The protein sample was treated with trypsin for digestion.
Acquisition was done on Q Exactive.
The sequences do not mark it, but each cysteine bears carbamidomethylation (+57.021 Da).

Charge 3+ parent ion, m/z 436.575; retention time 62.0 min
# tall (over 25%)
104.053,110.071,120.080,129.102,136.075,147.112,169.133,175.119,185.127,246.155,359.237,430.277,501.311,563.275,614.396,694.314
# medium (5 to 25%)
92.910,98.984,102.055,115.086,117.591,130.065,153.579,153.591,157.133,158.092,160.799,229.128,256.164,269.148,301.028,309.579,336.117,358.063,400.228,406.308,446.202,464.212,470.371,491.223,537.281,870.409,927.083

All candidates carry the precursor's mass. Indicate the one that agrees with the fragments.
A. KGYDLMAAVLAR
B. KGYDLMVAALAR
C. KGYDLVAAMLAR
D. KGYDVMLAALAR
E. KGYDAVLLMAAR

D - KGYDVMLAALAR.

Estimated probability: 99%
Fragment matches:
m/z 104.053: Imm-M
m/z 136.075: Imm-Y
m/z 157.133: internal LA-CO
m/z 158.092: y1-NH3
m/z 175.119: y1
m/z 185.127: internal LA
m/z 229.128: y2-NH3
m/z 246.155: y2
m/z 256.164: internal LAA
m/z 336.117: internal GYD
m/z 359.237: y3
m/z 430.277: y4
m/z 446.202: b4-H2O
m/z 464.212: b4
m/z 501.311: y5
m/z 563.275: b5
m/z 614.396: y6
m/z 694.314: b6